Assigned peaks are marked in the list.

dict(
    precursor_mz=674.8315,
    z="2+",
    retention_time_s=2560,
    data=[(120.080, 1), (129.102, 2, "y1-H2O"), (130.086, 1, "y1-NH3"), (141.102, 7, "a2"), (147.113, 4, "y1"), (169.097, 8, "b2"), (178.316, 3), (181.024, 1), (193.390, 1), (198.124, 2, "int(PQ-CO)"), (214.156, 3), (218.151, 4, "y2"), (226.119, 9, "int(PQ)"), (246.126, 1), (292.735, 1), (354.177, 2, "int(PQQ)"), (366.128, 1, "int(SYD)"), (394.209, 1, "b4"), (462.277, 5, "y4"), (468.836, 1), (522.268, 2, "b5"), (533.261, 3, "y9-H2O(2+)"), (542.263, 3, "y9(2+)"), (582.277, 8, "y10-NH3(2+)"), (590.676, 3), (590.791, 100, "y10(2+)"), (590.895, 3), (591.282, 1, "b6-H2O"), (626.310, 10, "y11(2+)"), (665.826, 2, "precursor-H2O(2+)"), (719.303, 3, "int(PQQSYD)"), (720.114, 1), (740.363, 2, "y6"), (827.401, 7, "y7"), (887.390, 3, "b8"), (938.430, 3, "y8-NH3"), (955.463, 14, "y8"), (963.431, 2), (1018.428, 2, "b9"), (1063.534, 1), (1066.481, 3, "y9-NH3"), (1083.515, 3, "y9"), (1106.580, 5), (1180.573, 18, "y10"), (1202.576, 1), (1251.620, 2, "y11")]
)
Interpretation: PAPQQSYDMLAK 99%
Modified residues: none | Chemical formula: C59H93N15O19S | Bond coverage: 10 of 11 | Precursor neutral mass: 1347.648 Da

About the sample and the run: The study's record names Yarrowia lipolytica and Rhodotorula toruloides. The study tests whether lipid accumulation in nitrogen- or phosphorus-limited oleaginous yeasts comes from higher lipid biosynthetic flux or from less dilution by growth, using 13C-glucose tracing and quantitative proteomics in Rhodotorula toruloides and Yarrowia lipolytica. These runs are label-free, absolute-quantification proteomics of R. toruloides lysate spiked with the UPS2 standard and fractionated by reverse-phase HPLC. The sample: strain: IFO0880; material: cells; method: label-free data-dependent acquisition, Orbitrap Fusion Lumos. Digestion protease: trypsin. Fragment ions were generated by HCD.